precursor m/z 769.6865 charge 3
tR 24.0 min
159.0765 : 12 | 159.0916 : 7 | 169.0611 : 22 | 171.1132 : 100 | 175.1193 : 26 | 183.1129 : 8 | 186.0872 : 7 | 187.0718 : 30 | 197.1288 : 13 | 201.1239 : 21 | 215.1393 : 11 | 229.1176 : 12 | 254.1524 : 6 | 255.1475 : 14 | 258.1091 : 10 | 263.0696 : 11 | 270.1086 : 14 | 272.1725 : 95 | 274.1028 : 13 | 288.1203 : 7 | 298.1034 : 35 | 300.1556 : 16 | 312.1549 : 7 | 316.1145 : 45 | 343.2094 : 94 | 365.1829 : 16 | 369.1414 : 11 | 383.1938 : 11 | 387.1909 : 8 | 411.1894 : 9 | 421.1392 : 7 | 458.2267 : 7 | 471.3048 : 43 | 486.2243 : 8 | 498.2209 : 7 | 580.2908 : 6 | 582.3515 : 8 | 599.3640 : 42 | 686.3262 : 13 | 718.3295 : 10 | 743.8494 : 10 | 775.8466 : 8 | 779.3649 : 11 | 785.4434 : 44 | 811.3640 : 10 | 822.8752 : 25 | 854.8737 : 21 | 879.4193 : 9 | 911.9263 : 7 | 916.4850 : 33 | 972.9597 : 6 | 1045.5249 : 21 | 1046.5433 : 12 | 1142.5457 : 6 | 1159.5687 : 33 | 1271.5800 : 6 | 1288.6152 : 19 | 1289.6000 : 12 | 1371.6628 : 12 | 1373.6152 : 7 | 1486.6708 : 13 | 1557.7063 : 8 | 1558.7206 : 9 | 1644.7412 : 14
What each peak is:
b2+ 171.1132
y2+ 272.1725
y3+ 343.2094
int EGE 316.1145
y6+ 785.4434
y4+ 471.3048
y5+ 599.3640
int EGE-H2O 298.1034
y7+ 916.4850
y9+ 1159.5687
int EG 187.0718
y1+ 175.1193
y14-CH4SO++ 822.8752
int EG-H2O 169.0611
y8+ 1045.5249
int IS 201.1239
y14++ 854.8737
y10+ 1288.6152
b3+ 300.1556
y2-NH3+ 255.1475
y14-CH4SO+ 1644.7412
y11-CH4SO++ 686.3262
int SAD 274.1028
y12-CH4SO+ 1486.6708
int VE 229.1176
int SA 159.0765
int DM[+15.9949] 263.0696
y13-CH4SO++ 779.3649
y11++ 718.3295
y13++ 811.3640
y13-CH4SO+ 13C 1558.7206
y13-CH4SO+ 1557.7063
int GEIS 387.1909
b5+ 486.2243
int IS-H2O 183.1129
y12++ 775.8466
a5+ 458.2267
int SADM[+15.9949] 421.1392
imm. W 159.0916
y9++ 580.2908
y9-NH3+ 1142.5457
y10-NH3+ 1271.5800
Proposed peptides:
1) AVEGEISADM[+15.9949]ENEMWQKAPR (99%)
Chemical formula: C96H151N27O35S2
Mass error: +3.0 ppm
Precursor neutral mass: 2306.038 Da
Order not shown by the fragments: A1-V2, G4-E5

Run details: Sample source (organism): Nitrospira moscoviensis. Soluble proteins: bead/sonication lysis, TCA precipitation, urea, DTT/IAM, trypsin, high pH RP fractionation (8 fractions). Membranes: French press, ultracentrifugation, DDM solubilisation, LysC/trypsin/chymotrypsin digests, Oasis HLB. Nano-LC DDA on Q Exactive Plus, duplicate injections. Conditions of this sample: strain: M-1; genome: NZ_CP011801.1; material: cells; medium: NOB mineral salts medium with nitrite; setting: membrane bioreactor, steady state; extract: membrane protein fraction (DDM solubilised). Protease for the digest: trypsin.